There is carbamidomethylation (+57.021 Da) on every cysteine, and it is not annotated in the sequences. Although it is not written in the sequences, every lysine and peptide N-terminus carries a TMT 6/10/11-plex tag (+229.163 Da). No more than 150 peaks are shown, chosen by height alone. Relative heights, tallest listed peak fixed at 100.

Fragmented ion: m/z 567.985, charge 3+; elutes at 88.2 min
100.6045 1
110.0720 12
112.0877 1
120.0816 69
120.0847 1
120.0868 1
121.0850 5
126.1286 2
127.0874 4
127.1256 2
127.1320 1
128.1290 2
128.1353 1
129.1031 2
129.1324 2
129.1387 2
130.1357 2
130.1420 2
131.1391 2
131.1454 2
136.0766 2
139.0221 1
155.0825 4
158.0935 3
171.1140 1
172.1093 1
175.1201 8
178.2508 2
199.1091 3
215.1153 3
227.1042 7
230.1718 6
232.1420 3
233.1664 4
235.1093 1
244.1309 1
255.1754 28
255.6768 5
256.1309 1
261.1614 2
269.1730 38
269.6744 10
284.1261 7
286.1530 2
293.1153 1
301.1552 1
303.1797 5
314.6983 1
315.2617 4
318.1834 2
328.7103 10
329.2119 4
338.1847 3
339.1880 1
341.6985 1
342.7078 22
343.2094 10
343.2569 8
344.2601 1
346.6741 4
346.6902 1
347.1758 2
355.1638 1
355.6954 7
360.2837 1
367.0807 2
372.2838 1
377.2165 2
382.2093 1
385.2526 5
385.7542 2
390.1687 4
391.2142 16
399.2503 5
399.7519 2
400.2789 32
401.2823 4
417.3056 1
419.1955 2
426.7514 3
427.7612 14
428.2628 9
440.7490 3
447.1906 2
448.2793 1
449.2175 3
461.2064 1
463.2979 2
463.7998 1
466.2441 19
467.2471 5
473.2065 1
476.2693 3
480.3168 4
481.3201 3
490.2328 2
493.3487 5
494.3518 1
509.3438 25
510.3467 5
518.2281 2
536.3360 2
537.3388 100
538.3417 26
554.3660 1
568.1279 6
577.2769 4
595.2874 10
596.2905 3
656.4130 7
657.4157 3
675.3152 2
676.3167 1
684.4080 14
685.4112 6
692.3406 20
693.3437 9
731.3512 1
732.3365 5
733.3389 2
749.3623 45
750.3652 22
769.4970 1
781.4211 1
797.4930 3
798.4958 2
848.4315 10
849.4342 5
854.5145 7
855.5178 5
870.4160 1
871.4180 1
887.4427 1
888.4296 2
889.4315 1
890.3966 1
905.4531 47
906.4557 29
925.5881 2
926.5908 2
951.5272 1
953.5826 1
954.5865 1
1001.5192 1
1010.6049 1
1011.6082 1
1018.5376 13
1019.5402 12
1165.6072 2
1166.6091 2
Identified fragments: y1 +R = 175.12; y2 +G = 232.14; y3 +A = 303.18; y4 +Y = 466.24; y5 +E = 595.29; y6 +P = 692.34; y6^2 = 346.67; y7 +G = 749.36; y8 +V = 848.43; y9 +G = 905.45; y10 +L = 1018.54; y11 +F = 1165.61; b1 +L = 343.26; b2 +G = 400.28; b3 +H = 537.34; b3^2 = 269.17; b4 +F = 684.41; b4^2 = 342.71; b5 +L = 797.49; b5^2 = 399.25; b6 +G = 854.51; b6^2 = 427.76; b7 +V = 953.58; b8 +G = 1010.60; y1-NH3 = 158.09; y2-NH3 = 215.12; y3-NH3 = 286.15; y4-NH3 = 449.22; y5-H2O = 577.28; y6-NH3 = 675.32; y7-H2O = 731.35; y7-NH3 = 732.34; y9-H2O = 887.44; y9-NH3 = 888.43; y10-NH3 = 1001.52; a1 = 315.26; a2 = 372.28; a3 = 509.34; a4 = 656.41; a5 = 769.50; a7 = 925.59; int(GP-CO) = 127.09; int(GP) = 155.08; int(LG) = 171.11; int(PE-CO) = 199.11; int(PE) = 227.10; int(FL-CO) = 233.17; int(YA) = 235.11; int(FL) = 261.16; int(GPE) = 284.13; int(EY) = 293.12; int(FLG) = 318.18; int(PEY) = 390.17; int(GPEY) = 447.19; int(PEYA) = 461.21; int(PEYAG) = 518.23; imm H = 110.07; imm R-NH3 = 112.09; imm F = 120.08; imm Y = 136.08; intact tag = 230.17; tag reporter = 126.13; tag reporter = 127.13; tag reporter = 127.13; tag reporter = 128.13; tag reporter = 128.14; tag reporter = 129.13; tag reporter = 129.14; tag reporter = 130.14; tag reporter = 130.14; tag reporter = 131.14; tag reporter = 131.15; imm F iso1 = 121.09; b3^2 iso1 = 269.67; b4^2 iso1 = 343.21; b1 iso1 = 344.26; y6^2 iso1 = 347.18; b5^2 iso1 = 399.75; b2 iso1 = 401.28; b6^2 iso1 = 428.26; y4 iso1 = 467.25; a3 iso1 = 510.35; b3 iso1 = 538.34; y5 iso1 = 596.29; a4 iso1 = 657.42; y6-NH3 iso1 = 676.32; b4 iso1 = 685.41; y6 iso1 = 693.34; y7-NH3 iso1 = 733.34; y7 iso1 = 750.37; b5 iso1 = 798.50; y8 iso1 = 849.43; b6 iso1 = 855.52; y9-NH3 iso1 = 889.43; y9 iso1 = 906.46; a7 iso1 = 926.59; b7 iso1 = 954.59; b8 iso1 = 1011.61; y10 iso1 = 1019.54; y11 iso1 = 1166.61
Rank 1: LGHFLGVGPEYAGR
Confidence: confident, 99%
Runners-up: none
Modified residues: only the fixed ones
Chemical formula: C76[13C]4H121N20[15N]O20
Backbone bonds with an ion: 13 of 13
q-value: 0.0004
Neutral mass: 1700.933 Da
Order not fixed by the main ion series: none

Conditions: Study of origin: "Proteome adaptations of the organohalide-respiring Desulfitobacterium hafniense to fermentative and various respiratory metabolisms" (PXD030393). Derived from Desulfitobacterium hafniense DCB-2. The sample: strain: DCB-2; material: cells; extract: OFF-Gel peptide fraction; fraction: 09. Proteins were subjected to digestion with trypsin. Fragmentation by HCD; spectra measured on Orbitrap Fusion Lumos.